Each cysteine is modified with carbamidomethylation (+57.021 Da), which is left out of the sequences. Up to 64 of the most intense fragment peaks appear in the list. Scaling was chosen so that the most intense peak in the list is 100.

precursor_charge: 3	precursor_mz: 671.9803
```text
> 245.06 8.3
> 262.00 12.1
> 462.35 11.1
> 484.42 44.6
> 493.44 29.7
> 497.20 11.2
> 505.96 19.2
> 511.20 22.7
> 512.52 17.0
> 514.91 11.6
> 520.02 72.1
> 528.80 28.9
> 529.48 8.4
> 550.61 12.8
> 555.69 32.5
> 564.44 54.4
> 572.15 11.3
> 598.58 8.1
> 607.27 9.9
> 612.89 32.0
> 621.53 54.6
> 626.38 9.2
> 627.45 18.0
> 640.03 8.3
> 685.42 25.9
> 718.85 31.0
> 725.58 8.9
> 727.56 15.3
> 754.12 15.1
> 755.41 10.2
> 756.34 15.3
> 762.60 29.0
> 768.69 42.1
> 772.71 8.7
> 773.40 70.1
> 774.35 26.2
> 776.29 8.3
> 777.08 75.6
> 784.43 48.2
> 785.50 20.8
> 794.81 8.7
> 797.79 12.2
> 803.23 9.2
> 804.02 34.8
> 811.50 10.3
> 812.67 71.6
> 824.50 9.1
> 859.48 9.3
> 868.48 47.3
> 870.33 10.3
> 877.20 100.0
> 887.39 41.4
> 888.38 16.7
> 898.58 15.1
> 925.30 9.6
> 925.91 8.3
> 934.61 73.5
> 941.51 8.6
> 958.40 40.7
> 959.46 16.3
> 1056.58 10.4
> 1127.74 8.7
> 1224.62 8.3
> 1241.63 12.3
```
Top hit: RGWGDLVNSAANPDVAENE (0.99)
Elemental formula: C84H128N26O32
Precursor mass error: +0.1 ppm
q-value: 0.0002
Protein match: Ribosome-associated protein oga1 (oga1, O42914)
Protein's organism: Schizosaccharomyces pombe
Order not fixed by the main ion series: R1-D5, P13-D14, N18-E19
Ions assigned: {"y2-NH3": 245.06, "y2": 262.00, "y4": 462.35, "b9-H2O^2+": 484.42, "b9^2+": 493.44, "b10-H2O^2+": 520.02, "b10^2+": 528.80, "b11^2+": 564.44, "b5": 572.15, "b12^2+": 621.53, "b6": 685.42, "b14^2+": 727.56, "y7": 773.40, "y7 13C": 774.35, "b15^2+": 777.08, "b7": 784.43, "b7 13C": 785.50, "b16^2+": 812.67, "y8-NH3": 870.33, "b17^2+": 877.20, "y8": 887.39, "y8 13C": 888.38, "b8": 898.58, "y9": 958.40, "y9 13C": 959.46, "b10": 1056.58, "b12-NH3": 1224.62, "b12": 1241.63}

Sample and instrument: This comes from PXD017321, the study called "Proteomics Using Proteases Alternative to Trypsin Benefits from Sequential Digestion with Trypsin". The specimen is from Schizosaccharomyces pombe OY26. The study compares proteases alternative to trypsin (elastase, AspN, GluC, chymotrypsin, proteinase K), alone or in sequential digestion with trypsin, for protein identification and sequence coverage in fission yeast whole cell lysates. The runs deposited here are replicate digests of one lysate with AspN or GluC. Sample conditions: strain: oy26; material: whole cell lysate; extract: in-gel digest with GluC. Protein cleavage by Glu-C. Note that the data were acquired on LTQ Orbitrap Elite with CID fragmentation. MS2 resolution: low (0.5 m/z tolerance).